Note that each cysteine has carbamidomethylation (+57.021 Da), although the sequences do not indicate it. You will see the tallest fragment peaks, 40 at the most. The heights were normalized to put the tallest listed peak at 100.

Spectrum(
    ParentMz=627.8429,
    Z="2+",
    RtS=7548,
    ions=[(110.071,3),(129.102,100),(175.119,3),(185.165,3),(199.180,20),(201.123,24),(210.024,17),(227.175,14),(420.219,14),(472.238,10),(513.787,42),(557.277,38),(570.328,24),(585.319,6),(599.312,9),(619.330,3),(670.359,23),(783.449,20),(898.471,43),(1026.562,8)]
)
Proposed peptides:
#1 DLKDLLHSASR (99%)
PTMs: none
Formula: C53H91N17O18
Calculated mass: 1253.6728 Da
Precursor error: -1.2 ppm
Backbone bonds with an ion: 8 of 10
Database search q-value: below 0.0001
Order not fixed by the main ion series: S8-S10
Fragment annotation: 175.119 = y1 | 420.219 = y4 | 557.277 = y5 | 670.359 = y6 | 783.449 = y7 | 898.471 = y8 | 1026.562 = y9 | 513.787 = y9++ | 570.328 = y10++ | 472.238 = b4 | 585.319 = b5 | 201.123 = a2 | 619.330 = parent-NH3++ | 199.180 = int. LL-CO | 227.175 = int. LL | 110.071 = immonium H

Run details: The sample originates from Pseudomonas putida KT2440. The sample: strain: PaW85 (KT2440 isogenic); material: whole cells; genotype: rluA deletion; medium: M9 glucose + casamino acids; time: mid-log phase. Enzyme used for proteolysis: trypsin. Measured on LTQ Orbitrap XL.